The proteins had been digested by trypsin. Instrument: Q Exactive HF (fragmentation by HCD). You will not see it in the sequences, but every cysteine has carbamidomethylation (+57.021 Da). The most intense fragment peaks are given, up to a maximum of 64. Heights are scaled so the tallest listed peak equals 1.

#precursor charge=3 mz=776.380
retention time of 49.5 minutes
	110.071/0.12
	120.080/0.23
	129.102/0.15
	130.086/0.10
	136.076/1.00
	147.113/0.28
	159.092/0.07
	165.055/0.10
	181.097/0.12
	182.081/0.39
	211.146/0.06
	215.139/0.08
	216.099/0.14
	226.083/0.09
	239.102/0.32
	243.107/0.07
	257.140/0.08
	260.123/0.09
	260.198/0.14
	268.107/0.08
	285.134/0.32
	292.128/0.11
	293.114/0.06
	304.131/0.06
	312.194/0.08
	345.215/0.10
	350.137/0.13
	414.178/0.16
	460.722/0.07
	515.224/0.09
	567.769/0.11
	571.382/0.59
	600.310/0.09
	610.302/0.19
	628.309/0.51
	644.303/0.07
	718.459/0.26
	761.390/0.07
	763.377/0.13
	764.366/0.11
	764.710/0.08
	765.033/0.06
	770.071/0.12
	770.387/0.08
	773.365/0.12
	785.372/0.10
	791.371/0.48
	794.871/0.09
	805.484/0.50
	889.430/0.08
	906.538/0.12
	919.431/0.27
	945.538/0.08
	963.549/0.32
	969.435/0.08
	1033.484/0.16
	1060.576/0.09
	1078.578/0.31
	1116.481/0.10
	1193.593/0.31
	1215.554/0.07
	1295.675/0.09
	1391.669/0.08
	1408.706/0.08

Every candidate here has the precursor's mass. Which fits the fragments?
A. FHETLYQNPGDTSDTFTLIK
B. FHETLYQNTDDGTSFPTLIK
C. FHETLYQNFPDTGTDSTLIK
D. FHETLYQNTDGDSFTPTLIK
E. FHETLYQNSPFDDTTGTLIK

FHETLYQNTDDGTSFPTLIK, candidate B. Matched fragment ions of the b and y series: 10 for A, 18 for B, 10 for C, 15 for D and 10 for E.

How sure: 0.99
Annotated peaks:
110.07 → immonium H
120.08 → immonium F
129.10 → y1-H2O
130.09 → y1-NH3
136.08 → immonium Y
147.11 → y1
215.14 → internal TL
216.10 → internal NT
243.11 → internal QN
257.14 → a2
260.20 → y2
285.13 → b2
292.13 → internal YQ
312.19 → internal PTL
414.18 → b3
515.22 → b4
567.77 → b9 2+
571.38 → y5
610.30 → b5-H2O
628.31 → b5
718.46 → y6
763.38 → a6
770.39 → parent-H2O 3+
773.37 → b6-H2O
791.37 → b6
805.48 → y7
906.54 → y8
919.43 → b7
945.54 → y9-H2O
963.55 → y9
1033.48 → b8
1060.58 → y10-H2O
1078.58 → y10
1193.59 → y11
1391.67 → y13-NH3
1408.71 → y13